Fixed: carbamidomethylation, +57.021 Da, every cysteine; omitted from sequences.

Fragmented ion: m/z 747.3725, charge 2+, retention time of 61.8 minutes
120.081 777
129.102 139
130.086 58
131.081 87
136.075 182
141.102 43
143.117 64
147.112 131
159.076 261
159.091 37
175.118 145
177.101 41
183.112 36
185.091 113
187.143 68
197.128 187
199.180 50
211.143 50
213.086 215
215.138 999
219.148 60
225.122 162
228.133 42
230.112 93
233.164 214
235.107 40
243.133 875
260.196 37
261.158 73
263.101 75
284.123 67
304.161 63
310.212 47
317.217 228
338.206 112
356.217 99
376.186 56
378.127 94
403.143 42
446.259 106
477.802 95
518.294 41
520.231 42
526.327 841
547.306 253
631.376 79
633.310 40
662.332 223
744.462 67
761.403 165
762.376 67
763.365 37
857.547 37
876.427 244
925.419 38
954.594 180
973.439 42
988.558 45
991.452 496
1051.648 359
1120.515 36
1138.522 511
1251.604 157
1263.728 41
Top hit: ELLFDDVDTEGLK (firm)
Modified residues: none
Precursor mass error: +0.5 ppm
Explained intensity: 62%
From protein: Solute carrier protein 4 family (ptSLC4-2, L8B080)
Precursor neutral mass: 1492.730 Da
Peak annotations: F immonium = 120.081, y1-H2O = 129.102, y1-NH3 = 130.086, y1 = 147.112, a2 = 215.138, b2-H2O = 225.122, int. LF-CO = 233.164, int. FD-CO = 235.107, b2 = 243.133, y2 = 260.196, int. LF = 261.158, int. FD = 263.101, y3 = 317.217, b3-H2O = 338.206, b3 = 356.217, int. LFD = 376.186, int. FDD = 378.127, int. DTEG = 403.143, y4 = 446.259, y5 = 547.306, y6 = 662.332, y7 = 761.403, y8 = 876.427, y9-H2O = 973.439, y9 = 991.452, y10-H2O = 1120.515, y10 = 1138.522, y11 = 1251.604
Probable second peptide in the scan: SAAPDPPLILTLER [z=2] - b2 = 159.076, y1 = 175.118, b3 = 230.112, y2 = 304.161, y4 = 518.294, y5 = 631.376, y6 = 744.462, y7 = 857.547, y8 = 954.594, y9 = 1051.648, y11 = 1263.728

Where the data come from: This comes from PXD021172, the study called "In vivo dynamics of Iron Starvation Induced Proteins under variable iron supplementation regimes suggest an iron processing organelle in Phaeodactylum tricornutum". The sample under study is from Phaeodactylum tricornutum. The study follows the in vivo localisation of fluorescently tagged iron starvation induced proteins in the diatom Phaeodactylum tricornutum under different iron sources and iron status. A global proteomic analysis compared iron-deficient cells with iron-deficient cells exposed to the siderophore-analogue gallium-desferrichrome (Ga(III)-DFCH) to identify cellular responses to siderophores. Recorded for this sample: material: cells. Proteins were digested with trypsin. Instrument: Q Exactive Plus.